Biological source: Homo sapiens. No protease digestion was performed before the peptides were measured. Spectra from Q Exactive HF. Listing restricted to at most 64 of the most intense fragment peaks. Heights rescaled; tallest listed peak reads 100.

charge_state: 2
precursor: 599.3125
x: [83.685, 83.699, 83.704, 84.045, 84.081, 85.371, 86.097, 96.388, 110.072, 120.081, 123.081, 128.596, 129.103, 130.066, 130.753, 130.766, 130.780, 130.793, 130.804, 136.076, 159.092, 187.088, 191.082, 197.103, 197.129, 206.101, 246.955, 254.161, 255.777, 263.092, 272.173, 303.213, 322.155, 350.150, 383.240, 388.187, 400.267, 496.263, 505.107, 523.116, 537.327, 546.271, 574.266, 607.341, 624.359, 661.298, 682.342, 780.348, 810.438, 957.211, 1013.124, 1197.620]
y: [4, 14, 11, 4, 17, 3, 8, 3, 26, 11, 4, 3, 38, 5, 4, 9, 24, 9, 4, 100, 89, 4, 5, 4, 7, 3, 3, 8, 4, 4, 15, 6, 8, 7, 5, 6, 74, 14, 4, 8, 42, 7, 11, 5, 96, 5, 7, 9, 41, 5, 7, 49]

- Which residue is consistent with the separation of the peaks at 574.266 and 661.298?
  With a residue mass of 87.032, serine (S) matches the gap of 87.032.

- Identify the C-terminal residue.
  Lysine, symbol K.

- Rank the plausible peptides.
  [-17.0265]-QLYWSHPRK (prob. 99%)

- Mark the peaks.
  84.045 [a1], 84.081 [imm K-NH3], 86.097 [imm L/I], 110.072 [imm H], 129.103 [y1-H2O], 136.076 [imm Y], 159.092 [imm W], 197.129 [a2], 254.161 [int. PR], 303.213 [y2], 322.155 [int. YW-CO], 350.150 [int. YW], 383.240 [y3-NH3], 388.187 [b3], 400.267 [y3], 537.327 [y4], 546.271 [a4], 574.266 [b4], 624.359 [y5], 661.298 [b5], 780.348 [b6-H2O], 810.438 [y6], 1197.620 [prec]